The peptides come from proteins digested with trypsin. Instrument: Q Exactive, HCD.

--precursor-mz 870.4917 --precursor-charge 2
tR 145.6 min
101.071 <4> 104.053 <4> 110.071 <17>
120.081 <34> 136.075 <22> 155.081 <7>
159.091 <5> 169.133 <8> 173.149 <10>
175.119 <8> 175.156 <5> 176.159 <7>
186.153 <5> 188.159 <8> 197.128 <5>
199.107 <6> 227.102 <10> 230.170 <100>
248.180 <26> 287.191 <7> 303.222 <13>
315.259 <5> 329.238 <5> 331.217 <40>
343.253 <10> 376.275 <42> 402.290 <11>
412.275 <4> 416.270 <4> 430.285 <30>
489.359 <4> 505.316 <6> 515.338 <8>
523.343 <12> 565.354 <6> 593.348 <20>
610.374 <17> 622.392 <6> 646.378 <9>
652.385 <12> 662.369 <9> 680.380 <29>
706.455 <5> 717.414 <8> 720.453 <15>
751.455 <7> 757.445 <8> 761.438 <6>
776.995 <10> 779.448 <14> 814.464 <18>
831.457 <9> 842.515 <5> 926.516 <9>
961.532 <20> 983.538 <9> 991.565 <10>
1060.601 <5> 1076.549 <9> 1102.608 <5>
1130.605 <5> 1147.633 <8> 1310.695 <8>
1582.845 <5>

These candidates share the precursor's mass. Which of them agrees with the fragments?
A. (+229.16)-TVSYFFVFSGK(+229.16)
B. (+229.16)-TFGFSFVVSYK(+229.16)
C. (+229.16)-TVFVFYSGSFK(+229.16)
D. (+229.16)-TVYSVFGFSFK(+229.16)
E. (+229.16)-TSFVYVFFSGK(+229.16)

(+229.16)-TVYSVFGFSFK(+229.16), option D.

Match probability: 99%
Fragment assignments:
376.275 → y1 +K(+229.16)
523.343 → y2 +F
610.374 → y3 +S
757.445 → y4 +F
814.464 → y5 +G
961.532 → y6 +F
1060.601 → y7 +V
1147.633 → y8 +S
1310.695 → y9 +Y
331.217 → b1 +(+229.16)-T
430.285 → b2 +V
593.348 → b3 +Y
680.380 → b4 +S
779.448 → b5 +V
926.516 → b6 +F
983.538 → b7 +G
1130.605 → b8 +F
412.275 → b2-H2O
662.369 → b4-H2O
761.438 → b5-H2O
303.222 → a1
402.290 → a2
565.354 → a3
652.385 → a4
751.455 → a5
1102.608 → a8
120.081 → immonium F
136.075 → immonium Y
230.170 → cleaved tag